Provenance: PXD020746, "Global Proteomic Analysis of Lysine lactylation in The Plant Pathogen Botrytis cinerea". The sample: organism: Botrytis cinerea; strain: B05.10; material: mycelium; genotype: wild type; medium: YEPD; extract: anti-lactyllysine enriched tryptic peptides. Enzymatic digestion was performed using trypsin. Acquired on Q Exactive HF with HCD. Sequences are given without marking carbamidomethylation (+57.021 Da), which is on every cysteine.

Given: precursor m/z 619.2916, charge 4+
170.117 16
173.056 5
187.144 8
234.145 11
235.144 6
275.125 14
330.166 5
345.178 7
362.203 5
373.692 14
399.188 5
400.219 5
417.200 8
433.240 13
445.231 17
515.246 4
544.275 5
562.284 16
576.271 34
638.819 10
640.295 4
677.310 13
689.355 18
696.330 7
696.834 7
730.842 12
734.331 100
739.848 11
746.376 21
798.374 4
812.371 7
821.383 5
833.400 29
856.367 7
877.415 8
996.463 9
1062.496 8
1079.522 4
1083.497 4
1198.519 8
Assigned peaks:
- 234.145: y2 +SK
- 362.203: y3 +Q
- 433.240: y4 +A
- 562.284: y5 +E
- 677.310: y6 +D
- 734.331: y7 +G
- 833.400: y8 +V
- 417.200: y8++
- 996.463: y9 +Y
- 1083.497: y10 +S
- 1198.519: y11 +D
- 275.125: b2 +HH
- 445.231: b4 +GI
- 576.271: b5 +M
- 689.355: b6 +I
- 345.178: b6++
- 746.376: b7 +G
- 373.692: b7++
- 877.415: b8 +M
- 1062.496: b10 +GQ
- 638.819: b11++ +K[hydroxyisobutyryl]
- 696.330: b12++ +D
- 739.848: b13++ +S
- 821.383: b14++ +Y
- 544.275: y5-H2O
- 730.842: b13-H2O++
- 812.371: b14-H2O++
- 173.056: internal-GD
- 330.166: internal-K[hydroxyisobutyryl]D
- 400.219: internal-GQK[hydroxyisobutyryl]
- 515.246: internal-GQK[hydroxyisobutyryl]D
- 696.834: b12++ isotope
Rank 1: HHGIMIGMGQK[hydroxyisobutyryl]DSYVGDEAQSK, probable, 90%
Modifications: hydroxyisobutyrylation on K11; Theoretical neutral mass: 2473.1366 Da; Precursor mass error: +0.3 ppm; Intensity explained: 89%; Backbone bonds with an ion: 17 of 21; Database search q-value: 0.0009; Measured neutral mass: 2473.137 Da; Order taken from the database: G3-I4, G9-Q10, S21-K22